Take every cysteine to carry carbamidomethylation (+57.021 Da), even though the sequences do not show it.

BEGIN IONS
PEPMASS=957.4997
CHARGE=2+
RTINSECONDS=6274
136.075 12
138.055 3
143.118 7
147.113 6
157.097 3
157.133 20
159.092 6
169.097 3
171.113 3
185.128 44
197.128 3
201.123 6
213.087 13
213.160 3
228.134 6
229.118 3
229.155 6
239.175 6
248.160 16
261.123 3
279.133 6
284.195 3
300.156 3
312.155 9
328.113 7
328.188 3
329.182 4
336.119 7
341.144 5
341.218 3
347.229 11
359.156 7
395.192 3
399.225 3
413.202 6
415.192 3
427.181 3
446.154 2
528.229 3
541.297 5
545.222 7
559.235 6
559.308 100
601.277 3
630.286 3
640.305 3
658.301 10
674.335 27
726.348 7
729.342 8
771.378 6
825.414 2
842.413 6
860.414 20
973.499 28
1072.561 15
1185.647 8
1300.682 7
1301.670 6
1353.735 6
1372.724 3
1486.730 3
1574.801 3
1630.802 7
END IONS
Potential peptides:
- IAVGSDADLVLWDPDVTK | 99%
Modifications: none | Molecular formula: C86H136N20O29 | Mass error: +3.5 ppm | Explained intensity: 76% | Cleavages seen: 14 of 17 | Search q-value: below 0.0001 | Organism: Danio rerio | Observed mass: 1912.985 Da | Order not fixed by the main ion series: I1-A2, D6-A7, P14-D15
Annotation:
y1	147.11
y2	248.16
y3	347.23
y5	559.31
y6	674.34
y7	860.41
y8	973.50
y9	1072.56
y10	1185.65
y11	1300.68
y13	1486.73
y15	1630.80
b2	185.13
b3	284.20
b4	341.22
b8	729.34
y5-H2O	541.30
a2	157.13
internal AV-CO	143.12
internal VG	157.10
internal AV	171.11
internal VT	201.12
internal DP	213.09
internal LV	213.16
internal AVG	228.13
internal DL	229.12
internal ADL	300.16
internal PDV	312.16
internal DPD	328.11
internal DLV	328.19
internal VGSD	359.16
internal ADLV	399.23
internal PDVT	413.20
internal DPDV	427.18
imm. W	159.09

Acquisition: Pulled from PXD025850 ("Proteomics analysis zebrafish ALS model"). The origin of the sample is Danio rerio. Recorded for this sample: material: whole larvae; time: 6 days post fertilization. For digestion, trypsin was used. Run on Q Exactive.